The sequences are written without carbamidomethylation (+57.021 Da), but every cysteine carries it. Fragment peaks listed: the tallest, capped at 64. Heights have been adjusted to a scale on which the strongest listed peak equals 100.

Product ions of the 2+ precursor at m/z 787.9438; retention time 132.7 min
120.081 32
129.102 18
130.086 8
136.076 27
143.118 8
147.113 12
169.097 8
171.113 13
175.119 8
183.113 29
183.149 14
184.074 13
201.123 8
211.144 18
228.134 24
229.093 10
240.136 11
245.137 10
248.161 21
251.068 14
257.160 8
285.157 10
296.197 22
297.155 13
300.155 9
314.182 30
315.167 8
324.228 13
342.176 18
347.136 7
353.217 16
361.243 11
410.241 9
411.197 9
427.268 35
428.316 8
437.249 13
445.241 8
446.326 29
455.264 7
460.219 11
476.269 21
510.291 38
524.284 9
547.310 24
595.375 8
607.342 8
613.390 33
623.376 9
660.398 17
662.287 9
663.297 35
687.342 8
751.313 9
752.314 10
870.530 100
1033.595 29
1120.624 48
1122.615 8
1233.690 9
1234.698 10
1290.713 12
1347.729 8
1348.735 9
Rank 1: GGLGGLSYPLLADITK
Reliability: 99%
Mods: none | Molecular formula: C72H119N17O22 | Precursor mass error: +0.9 ppm | Cleavages seen: 12 of 15 | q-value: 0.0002 | Protein: Peroxiredoxin (D9Q98_007328, A0A9D4YVN6) | Residues: 91-106 | Taxon: Chlorella vulgaris | Neutral mass: 1573.873 Da | Order not fixed by the main ion series: G1-L3, P9-L10
Peak assignments:
120.081 32 unknown
129.102 18 y1-H2O
130.086 8 y1-NH3
136.076 27 immonium Y
143.118 8 GL-CO internal
147.113 12 y1
169.097 8 unknown
171.113 13 GL internal
175.119 8 unknown
183.113 29 LS-H2O internal
183.149 14 PL-CO internal
184.074 13 unknown
201.123 8 LS internal
211.144 18 PL internal
228.134 24 b3
229.093 10 unknown
240.136 11 unknown
245.137 10 unknown
248.161 21 y2
251.068 14 unknown
257.160 8 a4
285.157 10 b4
296.197 22 unknown
297.155 13 unknown
300.155 9 LAD internal
314.182 30 a5
315.167 8 GGLS internal
324.228 13 PLL internal
342.176 18 b5
347.136 7 unknown
353.217 16 unknown
361.243 11 y3
410.241 9 unknown
411.197 9 unknown
427.268 35 a6
428.316 8 unknown
437.249 13 b6-H2O
445.241 8 unknown
446.326 29 unknown
455.264 7 b6
460.219 11 unknown
476.269 21 y4
510.291 38 PLLAD internal
524.284 9 b7-H2O
547.310 24 y5
595.375 8 unknown
607.342 8 unknown
613.390 33 unknown
623.376 9 PLLADI internal
660.398 17 y6
662.287 9 unknown
663.297 35 unknown
687.342 8 b8-H2O
751.313 9 unknown
752.314 10 unknown
870.530 100 y8
1033.595 29 y9
1120.624 48 y10
1122.615 8 unknown
1233.690 9 y11
1234.698 10 y11 M+1
1290.713 12 y12
1347.729 8 y13
1348.735 9 y13 M+1

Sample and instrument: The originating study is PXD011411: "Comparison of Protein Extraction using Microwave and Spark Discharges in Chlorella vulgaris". Taxonomy: Chlorella vulgaris. The study compares protein extraction from the green alga Chlorella vulgaris by classical microwave treatment and by a self-developed spark discharge (plasma), and looks at protein modifications to judge which method is gentler. Proteins were recovered from the supernatant and the pellet, processed either directly after treatment or after 2 h incubation on ice. Recorded for this sample: material: whole cells; treatment: spark discharge; extract: pellet; time: directly processed. Enzyme used for proteolysis: trypsin. The instrument in this experiment was Q Exactive; ions were fragmented by HCD.